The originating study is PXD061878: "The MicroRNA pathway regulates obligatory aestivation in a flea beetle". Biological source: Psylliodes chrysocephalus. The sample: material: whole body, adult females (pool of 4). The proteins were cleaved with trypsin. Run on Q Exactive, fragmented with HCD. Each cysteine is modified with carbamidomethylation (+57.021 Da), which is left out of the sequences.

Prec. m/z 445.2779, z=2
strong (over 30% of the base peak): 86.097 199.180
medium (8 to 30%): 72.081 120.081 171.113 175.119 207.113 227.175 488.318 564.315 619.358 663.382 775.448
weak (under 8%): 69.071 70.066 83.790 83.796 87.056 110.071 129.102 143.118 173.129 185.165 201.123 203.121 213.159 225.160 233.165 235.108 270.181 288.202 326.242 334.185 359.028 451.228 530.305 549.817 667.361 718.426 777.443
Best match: IIVLFER (0.90)
Precursor error: -2.3 ppm
Share of listed intensity explained: 65%
Organism: Psylliodes chrysocephalus
Neutral mass: 888.541 Da
Residues whose order the peaks leave open: F5-E6
Fragment assignments: {"175.119": "y1", "451.228": "y3", "564.315": "y4", "663.382": "y5", "227.175": "b2", "326.242": "b3", "199.180": "a2", "185.165": "int. IV-CO", "213.159": "int. IV", "72.081": "V immonium", "86.097": "L/I immonium", "120.081": "F immonium"}
Probably mixed in: IGVMSLIR (2+), giving b2 171.113, b3 270.181, y2 288.202, y4 488.318, y5 619.358, y6 718.426, y7 775.448